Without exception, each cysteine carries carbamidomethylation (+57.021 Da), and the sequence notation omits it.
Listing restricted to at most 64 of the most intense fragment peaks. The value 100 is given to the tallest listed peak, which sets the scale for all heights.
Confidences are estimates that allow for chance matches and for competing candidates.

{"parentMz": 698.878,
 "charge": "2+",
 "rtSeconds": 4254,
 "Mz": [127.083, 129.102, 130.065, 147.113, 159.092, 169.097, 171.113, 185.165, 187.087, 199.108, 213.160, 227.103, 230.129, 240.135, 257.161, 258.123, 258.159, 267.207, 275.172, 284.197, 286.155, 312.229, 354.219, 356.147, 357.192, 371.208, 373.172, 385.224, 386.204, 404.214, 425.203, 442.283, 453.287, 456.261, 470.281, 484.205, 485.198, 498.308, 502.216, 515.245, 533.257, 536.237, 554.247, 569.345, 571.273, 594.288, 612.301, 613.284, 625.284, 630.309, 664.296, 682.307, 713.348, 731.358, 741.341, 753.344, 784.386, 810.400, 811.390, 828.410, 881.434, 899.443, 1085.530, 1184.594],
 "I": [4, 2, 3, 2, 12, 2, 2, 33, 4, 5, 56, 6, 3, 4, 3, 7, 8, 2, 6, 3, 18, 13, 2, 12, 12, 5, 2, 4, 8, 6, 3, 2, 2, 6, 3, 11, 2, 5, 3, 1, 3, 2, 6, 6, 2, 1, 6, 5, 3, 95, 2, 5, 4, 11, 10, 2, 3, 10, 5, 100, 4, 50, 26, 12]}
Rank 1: IVVWAPTPEEQK
Assignment confidence: 99%
Modifications: none | Backbone bonds with an ion: 10 of 11 | Precursor neutral mass: 1395.741 Da | Order not shown by the fragments: I1-V2
Matched peaks:
129.102  y1-H2O
147.113  y1
159.092  immonium W
169.097  int AP
171.113  int PT-CO
185.165  a2
199.108  int PT
213.160  b2
227.103  int PE
230.129  int WA-CO
257.161  y2-H2O
258.123  int WA
258.159  int VW-CO
275.172  y2
286.155  int VW
312.229  b3
356.147  int PEE
357.192  int VWA
385.224  int VVW
386.204  y3-H2O
404.214  y3
425.203  int PTPE
456.261  int VVWA
484.205  int PEEQ
498.308  b4
515.245  y4-H2O
533.257  y4
554.247  int PTPEE
569.345  b5
612.301  y5-H2O
613.284  y5-NH3
630.309  y5
682.307  int PTPEEQ
713.348  y6-H2O
731.358  y6
810.400  y7-H2O
811.390  y7-NH3
828.410  y7
881.434  y8-H2O
899.443  y8
1085.530  y9
1184.594  y10

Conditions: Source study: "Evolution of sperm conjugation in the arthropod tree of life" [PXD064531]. Sample details: organism: Cuerna striata; material: spermatostyles (pooled from several males); extract: SDS-PAGE gel slice, in-gel tryptic digest; fraction: gel slice 2. Digestion protease: trypsin. The experiment used Orbitrap Fusion Lumos as its mass spectrometer.